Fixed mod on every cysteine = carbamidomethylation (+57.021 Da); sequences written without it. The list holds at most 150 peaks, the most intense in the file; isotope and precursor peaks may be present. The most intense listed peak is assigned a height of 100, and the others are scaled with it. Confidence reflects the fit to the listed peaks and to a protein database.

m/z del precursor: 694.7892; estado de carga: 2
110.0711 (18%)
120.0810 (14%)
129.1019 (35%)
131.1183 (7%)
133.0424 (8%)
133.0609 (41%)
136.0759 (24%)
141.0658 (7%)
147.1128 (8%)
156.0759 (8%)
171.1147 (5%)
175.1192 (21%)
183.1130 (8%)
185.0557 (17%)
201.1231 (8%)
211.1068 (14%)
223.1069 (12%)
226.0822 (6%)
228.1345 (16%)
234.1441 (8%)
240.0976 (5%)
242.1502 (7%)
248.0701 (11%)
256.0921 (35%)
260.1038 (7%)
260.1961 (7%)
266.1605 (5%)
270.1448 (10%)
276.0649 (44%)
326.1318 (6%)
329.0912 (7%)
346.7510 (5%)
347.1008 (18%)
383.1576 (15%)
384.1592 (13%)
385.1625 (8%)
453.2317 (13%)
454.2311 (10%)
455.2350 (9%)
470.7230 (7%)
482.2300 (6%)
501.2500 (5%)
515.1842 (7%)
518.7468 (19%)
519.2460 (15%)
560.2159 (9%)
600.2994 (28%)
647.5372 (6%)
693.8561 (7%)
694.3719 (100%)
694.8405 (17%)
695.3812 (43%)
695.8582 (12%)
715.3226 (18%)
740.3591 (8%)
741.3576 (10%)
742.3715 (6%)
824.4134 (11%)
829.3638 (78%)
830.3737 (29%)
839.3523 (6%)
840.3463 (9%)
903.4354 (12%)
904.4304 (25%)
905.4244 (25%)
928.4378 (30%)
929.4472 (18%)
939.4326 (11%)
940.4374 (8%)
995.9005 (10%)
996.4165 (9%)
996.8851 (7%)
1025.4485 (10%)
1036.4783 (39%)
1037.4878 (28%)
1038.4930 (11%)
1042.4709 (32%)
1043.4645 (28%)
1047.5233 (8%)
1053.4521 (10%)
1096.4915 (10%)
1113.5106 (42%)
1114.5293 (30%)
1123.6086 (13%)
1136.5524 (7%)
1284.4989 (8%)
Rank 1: DCANVNDFFMR
Certainty: 0.99
PTMs: only the fixed ones
Elemental formula: C58H85N17O19S2
Precursor mass error: -0.8 ppm
Cleavages seen: 8 of 10
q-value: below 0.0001
Source protein: Serine/threonine-protein kinase RIO1 (RIOK1, Q9BRS2)
Protein positions: 360-370
Taxon: Homo sapiens
Precursor neutral mass: 1387.564 Da
Order not shown by the fragments: D1-C2, F9-M10
Marked peaks:
y1: 175.1192
y3: 453.2317
y4: 600.2994
y5: 715.3226
y6: 829.3638
y7: 928.4378
y8: 1042.4709
y9: 1113.5106
b2: 276.0649
b3: 347.1008
b5: 560.2159
y8-NH3: 1025.4485
y9-NH3: 1096.4915
b3-H2O: 329.0912
a2: 248.0701
imm. F: 120.0810
imm. C(cam): 133.0424
y6 M+1: 830.3737
y7 M+1: 929.4472

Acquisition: Origin (species): Homo sapiens. The sample: material: cell lysate affinity pull-down. Peptides were generated by digestion with trypsin. Spectra were acquired by HCD fragmentation; the instrument was Q Exactive Plus.